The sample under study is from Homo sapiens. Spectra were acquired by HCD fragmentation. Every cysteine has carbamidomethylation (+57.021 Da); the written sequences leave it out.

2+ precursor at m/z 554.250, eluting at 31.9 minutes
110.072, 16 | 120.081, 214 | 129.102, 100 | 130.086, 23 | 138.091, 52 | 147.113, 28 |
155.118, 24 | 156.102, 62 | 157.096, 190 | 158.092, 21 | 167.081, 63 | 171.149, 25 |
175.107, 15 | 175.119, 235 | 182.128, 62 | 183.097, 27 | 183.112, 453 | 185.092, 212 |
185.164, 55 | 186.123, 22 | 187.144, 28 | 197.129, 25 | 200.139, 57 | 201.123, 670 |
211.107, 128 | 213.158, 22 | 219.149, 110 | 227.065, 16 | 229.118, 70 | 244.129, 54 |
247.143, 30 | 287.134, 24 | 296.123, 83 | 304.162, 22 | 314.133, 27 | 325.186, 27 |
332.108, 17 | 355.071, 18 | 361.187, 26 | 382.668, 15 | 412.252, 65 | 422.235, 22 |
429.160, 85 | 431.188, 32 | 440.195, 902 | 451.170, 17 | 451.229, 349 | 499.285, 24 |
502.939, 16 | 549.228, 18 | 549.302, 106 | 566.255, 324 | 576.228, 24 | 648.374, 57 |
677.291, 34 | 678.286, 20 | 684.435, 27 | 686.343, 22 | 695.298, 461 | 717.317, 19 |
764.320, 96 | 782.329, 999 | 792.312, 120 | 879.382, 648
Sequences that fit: {"Q(deam)VPSEDFER": 0.99}
Mods: deamidation on Q1
Molecular formula: C47H70N12O19
Matched intensity: 76%
Cleavages seen: 7 of 8
Taxon: Homo sapiens
Annotation: 175.119 is y1 | 304.162 is y2 | 451.229 is y3 | 566.255 is y4 | 695.298 is y5 | 782.329 is y6 | 879.382 is y7 | 440.195 is y7++ | 229.118 is b2 | 158.092 is y1-NH3 | 287.134 is y2-NH3 | 549.228 is y4-NH3 | 677.291 is y5-H2O | 764.320 is y6-H2O | 431.188 is y7-H2O++ | 211.107 is b2-H2O | 201.123 is a2 | 157.096 is int PS-CO | 167.081 is int PS-H2O | 185.092 is int PS | 197.129 is int VP | 296.123 is int PSE-H2O | 314.133 is int PSE | 332.108 is int SED | 429.160 is int PSED | 576.228 is int PSEDF | 120.081 is F immonium